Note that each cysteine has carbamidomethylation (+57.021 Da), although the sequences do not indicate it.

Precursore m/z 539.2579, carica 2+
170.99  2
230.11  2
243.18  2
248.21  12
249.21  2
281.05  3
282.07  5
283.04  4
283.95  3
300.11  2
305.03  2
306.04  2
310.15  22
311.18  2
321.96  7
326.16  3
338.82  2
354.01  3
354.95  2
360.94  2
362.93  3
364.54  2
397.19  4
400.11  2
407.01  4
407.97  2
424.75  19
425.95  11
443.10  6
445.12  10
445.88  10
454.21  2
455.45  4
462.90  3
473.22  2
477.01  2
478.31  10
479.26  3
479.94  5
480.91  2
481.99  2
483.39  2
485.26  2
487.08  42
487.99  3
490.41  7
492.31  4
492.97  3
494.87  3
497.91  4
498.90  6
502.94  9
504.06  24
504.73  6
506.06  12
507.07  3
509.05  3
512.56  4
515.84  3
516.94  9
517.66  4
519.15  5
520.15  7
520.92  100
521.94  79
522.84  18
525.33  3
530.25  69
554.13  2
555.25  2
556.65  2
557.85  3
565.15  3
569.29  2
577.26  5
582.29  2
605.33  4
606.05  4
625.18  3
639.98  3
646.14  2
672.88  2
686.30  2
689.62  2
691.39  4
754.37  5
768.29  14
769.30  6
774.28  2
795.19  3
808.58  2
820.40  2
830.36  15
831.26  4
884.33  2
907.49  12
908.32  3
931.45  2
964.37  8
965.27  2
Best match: IGSENVDDTK
Match confidence: very high
Mods: none | Mass error: +2.5 ppm | Matched intensity: 20% | Observed mass: 1076.501 Da | Order taken from the database: S3-E4
Interpreted peaks:
248.21: y2
478.31: y4
479.26: y4 isotope
530.25: p-H2O 2+
577.26: y5
691.39: y6
830.36: b8
831.26: b8 isotope
907.49: y8
908.32: y8 isotope
931.45: b9
964.37: y9
965.27: y9 isotope

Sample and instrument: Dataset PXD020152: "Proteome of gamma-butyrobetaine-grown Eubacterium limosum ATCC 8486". Biological source: Eubacterium limosum. Sample conditions: strain: ATCC 8486; genome: CP019962.1; material: cells; treatment: gamma-butyrobetaine as growth substrate; dose: 50 mM; medium: defined anaerobic low salt medium. Digestion was done with trypsin. Source instrument: Orbitrap Fusion. Fragments were measured at unit resolution, so match them within 0.5 m/z.